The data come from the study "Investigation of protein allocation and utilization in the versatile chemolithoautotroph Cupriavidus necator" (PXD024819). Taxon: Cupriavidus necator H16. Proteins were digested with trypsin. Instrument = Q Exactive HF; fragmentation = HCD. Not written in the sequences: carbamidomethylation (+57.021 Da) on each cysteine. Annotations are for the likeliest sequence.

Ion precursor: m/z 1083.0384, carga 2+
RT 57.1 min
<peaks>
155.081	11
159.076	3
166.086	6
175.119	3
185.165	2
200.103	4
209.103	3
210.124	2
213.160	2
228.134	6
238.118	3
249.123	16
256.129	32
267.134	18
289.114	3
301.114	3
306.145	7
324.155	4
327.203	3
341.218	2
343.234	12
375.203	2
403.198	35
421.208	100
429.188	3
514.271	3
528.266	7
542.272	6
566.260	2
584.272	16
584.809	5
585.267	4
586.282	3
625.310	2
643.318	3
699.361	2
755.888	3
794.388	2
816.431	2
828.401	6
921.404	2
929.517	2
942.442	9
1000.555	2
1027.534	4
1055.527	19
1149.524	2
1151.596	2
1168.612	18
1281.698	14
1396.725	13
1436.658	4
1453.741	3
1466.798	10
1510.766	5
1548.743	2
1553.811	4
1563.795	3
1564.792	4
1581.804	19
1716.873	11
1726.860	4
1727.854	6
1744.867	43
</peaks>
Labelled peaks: 166.086 is y1, 267.134 is y2, 324.155 is y3, 421.208 is y4, 584.272 is y5, 209.103 is b2, 429.188 is b4, 542.272 is b5, 643.318 is b6, 828.401 is b8, 942.442 is b9, 1055.527 is b10, 528.266 is b10++, 1168.612 is b11, 584.809 is b11++, 1281.698 is b12, 1396.725 is b13, 1453.741 is b14, 1510.766 is b15, 755.888 is b15++, 1581.804 is b16, 1744.867 is b17, 249.123 is y2-H2O, 306.145 is y3-H2O, 403.198 is y4-H2O, 566.260 is y5-H2O, 625.310 is b6-H2O, 1563.795 is b16-H2O, 1726.860 is b17-H2O, 1727.854 is b17-NH3, 1027.534 is a10, 1553.811 is a16, 1716.873 is a17, 155.081 is PG internal, 159.076 is TG internal, 228.134 is NI internal, 238.118 is PGT-H2O internal, 256.129 is PGT internal, 301.114 is DGGA internal, 341.218 is NIL internal, 1564.792 is b16-H2O isotope
Best hit: HAGYITGQNILLDGGAYPGTF
Certainty: confident
Calculated mass: 2164.0589 Da
Bond coverage: 17 of 20
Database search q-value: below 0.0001
Protein match: Dehydrogenase with different specificities (Related to short-chain alcohol dehydrogenases) (H16_A0931, Q0KD44)
Organism: Cupriavidus necator
Precursor neutral mass: 2164.062 Da
Residues the ladder does not order: H1-A2, G3-Y4, G7-Q8